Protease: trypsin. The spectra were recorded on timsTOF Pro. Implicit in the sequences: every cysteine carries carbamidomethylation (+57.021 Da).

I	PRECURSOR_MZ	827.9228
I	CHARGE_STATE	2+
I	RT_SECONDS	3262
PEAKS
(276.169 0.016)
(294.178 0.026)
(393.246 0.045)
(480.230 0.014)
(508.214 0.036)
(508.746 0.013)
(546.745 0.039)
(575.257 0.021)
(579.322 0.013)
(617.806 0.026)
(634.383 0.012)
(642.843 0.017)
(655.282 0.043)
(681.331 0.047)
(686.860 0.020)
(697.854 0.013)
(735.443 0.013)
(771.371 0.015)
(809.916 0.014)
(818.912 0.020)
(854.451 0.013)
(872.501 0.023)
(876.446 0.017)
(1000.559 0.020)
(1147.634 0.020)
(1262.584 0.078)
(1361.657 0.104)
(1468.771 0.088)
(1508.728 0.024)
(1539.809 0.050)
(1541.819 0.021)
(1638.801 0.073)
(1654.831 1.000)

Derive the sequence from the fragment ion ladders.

With m/z 827.9228 and charge 2+, the precursor has a neutral mass of 1653.831 Da.

The y series goes from the C-terminus, and its starting value is water plus a proton (19.018):
y2 294.178: +275.160 = tentatively F + K, order unknown
y3 393.246: +99.068 = V
y? 634.383: +241.137 = tentatively L/I + Q, order unknown
y? 735.443: +101.060 = T
y? 872.501: +137.058 = H
y? 1000.559: +128.058 = Q
y? 1147.634: +147.075 = F
y? 1468.771: +321.137 = a stretch that the mass alone does not identify
y? 1539.809: +71.038 = A
From the last y ion to the whole peptide (MH+): 115.03 = D

b-ion ladder, read starting at the N-terminus, from a single proton (1.007):
b? 508.214: +507.207 = a stretch that the mass alone does not identify
b? 655.282: +147.068 = F
b? 1262.584: +607.302 = a stretch that the mass alone does not identify
b? 1361.657: +99.073 = V
b? 1508.728: +147.071 = F
Subtract the last b ion from the whole peptide (MH+, less water): 128.10 = K

Together the steps give DA{321.137}FQHT{241.137}VFK, with each open stretch written as its mass.

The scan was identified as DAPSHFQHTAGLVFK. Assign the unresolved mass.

The gap of 321.137 is PSH, calculated 321.144.
The gap of 241.137 is AGL, calculated 241.143.
The peptide's calculated mass is 1653.826 Da.

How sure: 99%
Ions assigned:
y2 294.178
y3 393.246
y6 634.383
y7 735.443
y8 872.501
y9 1000.559
y10 1147.634
y11^2 642.843
y13 1468.771
y14 1539.809
b5 508.214
b6 655.282
b10^2 546.745
b11^2 575.257
b12 1262.584
b13 1361.657
b13^2 681.331
b14 1508.728
y2-H2O 276.169
precursor-H2O^2 818.912
precursor 1654.831